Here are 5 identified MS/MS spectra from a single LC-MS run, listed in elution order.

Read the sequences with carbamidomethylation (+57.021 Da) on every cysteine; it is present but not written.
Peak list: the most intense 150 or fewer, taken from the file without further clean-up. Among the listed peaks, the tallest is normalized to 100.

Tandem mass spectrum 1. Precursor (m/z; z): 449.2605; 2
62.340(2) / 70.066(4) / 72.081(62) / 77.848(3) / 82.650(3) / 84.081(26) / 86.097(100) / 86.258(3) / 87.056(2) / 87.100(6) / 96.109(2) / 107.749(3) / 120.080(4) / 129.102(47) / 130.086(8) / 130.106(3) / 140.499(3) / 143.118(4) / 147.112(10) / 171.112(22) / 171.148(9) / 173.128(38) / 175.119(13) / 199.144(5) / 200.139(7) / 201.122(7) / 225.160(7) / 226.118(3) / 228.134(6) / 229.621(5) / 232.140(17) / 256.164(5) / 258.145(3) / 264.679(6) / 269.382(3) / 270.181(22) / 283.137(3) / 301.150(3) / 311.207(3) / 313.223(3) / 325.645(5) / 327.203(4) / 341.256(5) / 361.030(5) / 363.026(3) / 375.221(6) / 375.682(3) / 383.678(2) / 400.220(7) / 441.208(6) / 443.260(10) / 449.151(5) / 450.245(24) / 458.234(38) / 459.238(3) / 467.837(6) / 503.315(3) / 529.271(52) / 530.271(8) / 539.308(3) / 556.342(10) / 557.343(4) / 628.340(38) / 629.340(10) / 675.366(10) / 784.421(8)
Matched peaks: immonium L/I 86.097 | immonium V 72.081 | y5 529.271 | y6 628.340 | y4 458.234 | b3 270.181 | b2 171.112 | y2 232.140 | y1 175.119 | y6+i 629.340 | int. VV-CO 171.148 | y5+i 530.271 | y4-NH3 441.208 | immonium L/I+i 87.100 | int. GVV 256.164 | int. VV 199.144 | y4^2 229.621 | immonium P 70.066 | a2 143.118 | int. GVVA 327.203 | y4+i 459.238
Best candidate: LGVVAPEGR
Certainty: very high, 99%
Not ruled out: none found
PTMs: none; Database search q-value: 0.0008; From protein: Rieske domain-containing protein (ASPBRDRAFT_200894, A0A1L9U4J5); Residues: 59-67; Order taken from the database: L1-G2, P6-E7

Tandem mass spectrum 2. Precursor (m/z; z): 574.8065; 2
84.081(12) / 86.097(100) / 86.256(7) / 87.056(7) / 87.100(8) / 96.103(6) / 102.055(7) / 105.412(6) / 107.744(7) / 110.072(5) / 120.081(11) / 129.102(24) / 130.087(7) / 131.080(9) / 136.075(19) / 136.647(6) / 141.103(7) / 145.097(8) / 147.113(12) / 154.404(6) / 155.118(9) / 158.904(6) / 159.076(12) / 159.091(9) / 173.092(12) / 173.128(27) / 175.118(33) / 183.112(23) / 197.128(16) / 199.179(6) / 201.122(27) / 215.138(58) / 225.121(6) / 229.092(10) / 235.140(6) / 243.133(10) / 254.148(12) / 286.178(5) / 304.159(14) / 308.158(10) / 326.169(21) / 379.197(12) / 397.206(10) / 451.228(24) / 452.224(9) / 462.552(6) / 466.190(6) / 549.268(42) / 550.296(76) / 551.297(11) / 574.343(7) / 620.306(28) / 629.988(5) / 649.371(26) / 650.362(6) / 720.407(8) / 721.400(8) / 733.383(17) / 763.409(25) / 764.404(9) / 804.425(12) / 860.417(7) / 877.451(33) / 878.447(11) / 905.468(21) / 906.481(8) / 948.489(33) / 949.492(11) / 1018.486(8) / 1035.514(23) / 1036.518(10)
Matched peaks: immonium L/I 86.097 | y4 550.296 | y7 877.451 | y1 175.118 | y8 948.489 | b2 201.122 | a2 173.128 | y5 649.371 | y6 763.409 | y3 451.228 | b2-H2O 183.112 | y9 1035.514 | y2 304.159 | b3-H2O 254.148 | int. SA 159.076 | immonium F 120.081 | y4+i 551.297 | y7+i 878.447 | y8+i 949.492 | y9+i 1036.518 | int. NN 229.092 | int. SA-CO 131.080 | y9-NH3 1018.486 | immonium L/I+i 87.100 | y7-NH3 860.417 | immonium E 102.055 | immonium N 87.056
Best candidate: LSANNVVFER
Certainty: very high, 99%
Not ruled out: none found
PTMs: none; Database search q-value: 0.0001; From protein: Aminopeptidase (ASPBRDRAFT_45582, A0A1L9UCC8); Residues: 902-911; Order taken from the database: none

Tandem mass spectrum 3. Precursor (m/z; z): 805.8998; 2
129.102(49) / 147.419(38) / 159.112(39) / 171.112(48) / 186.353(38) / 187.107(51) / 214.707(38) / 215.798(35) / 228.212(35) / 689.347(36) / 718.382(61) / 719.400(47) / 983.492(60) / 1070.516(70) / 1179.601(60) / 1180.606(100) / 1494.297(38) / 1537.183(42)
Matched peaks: y9 1070.516 | y8 983.492 | b2 171.112 | y6 689.347
Best candidate: VAAGGANSFFTVDAQR
Certainty: high, 90%
Not ruled out: none found
PTMs: none; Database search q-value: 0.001; From protein: Mitochondrial protein Fmp25 (ASPBRDRAFT_51792, A0A1L9UWX3); Residues: 381-396; Order taken from the database: V1-A2, A3-N7, T11-R16

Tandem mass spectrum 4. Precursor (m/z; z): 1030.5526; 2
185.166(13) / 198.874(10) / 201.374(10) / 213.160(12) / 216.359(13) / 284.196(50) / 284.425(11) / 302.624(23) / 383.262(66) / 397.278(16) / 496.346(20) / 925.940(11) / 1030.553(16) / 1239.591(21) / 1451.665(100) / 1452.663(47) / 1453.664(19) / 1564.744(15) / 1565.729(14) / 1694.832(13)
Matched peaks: y12 1451.665 | b4 383.262 | b3 284.196 | y12+i 1452.663 | y10 1239.591 | b5 496.346 | y12+2i 1453.664 | precursor^2 1030.553 | y13 1564.744 | int. IV-CO 185.166 | int. IV 213.160
Best candidate: GIIVIIPDAFGWEFVNNR
Certainty: high, 90%
Not ruled out: none found
PTMs: none; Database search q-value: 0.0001; From protein: Dienelactone hydrolase domain-containing protein (ASPBRDRAFT_154184, A0A1L9UHM3); Residues: 43-60; Order taken from the database: G1-I3, P7-D8, A9-R18

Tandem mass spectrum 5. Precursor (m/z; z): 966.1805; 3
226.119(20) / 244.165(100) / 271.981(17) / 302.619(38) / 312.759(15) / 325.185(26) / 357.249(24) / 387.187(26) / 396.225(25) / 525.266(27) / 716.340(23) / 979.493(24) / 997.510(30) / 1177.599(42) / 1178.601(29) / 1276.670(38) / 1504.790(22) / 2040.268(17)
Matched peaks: y2 244.165 | y10 1177.599 | y11 1276.670 | b10 997.510 | y10+i 1178.601 | int. PQVAE 525.266 | int. PQV 325.185 | b4 387.187 | int. APQV 396.225 | y3 357.249 | b10-H2O 979.493 | b7 716.340 | y13 1504.790 | int. PQ 226.119
Best candidate: ALDSLSEPLAPQVAEVVNSEFETLLPK
Certainty: high, 90%
Not ruled out: none found
PTMs: none; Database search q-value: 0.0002; From protein: Uncharacterized protein (ASPBRDRAFT_147034, A0A1L9UST2); Residues: 712-738; Order taken from the database: A1-S4, L5-E7, P8-A10, P11-A14, E15-V16, N18-L24, P26-K27

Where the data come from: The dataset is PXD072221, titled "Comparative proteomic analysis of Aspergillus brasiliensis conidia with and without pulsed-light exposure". The specimen is from Aspergillus brasiliensis CBS 101740. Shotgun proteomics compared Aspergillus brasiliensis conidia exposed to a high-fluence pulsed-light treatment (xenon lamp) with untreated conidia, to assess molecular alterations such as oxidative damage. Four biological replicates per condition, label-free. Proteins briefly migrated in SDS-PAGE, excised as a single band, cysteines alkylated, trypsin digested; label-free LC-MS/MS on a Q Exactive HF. Sample details: strain: CBS 101740; material: conidia; treatment: pulsed light; dose: 1.24 J/cm2. The digesting enzyme was trypsin. Spectrometer: Q Exactive HF.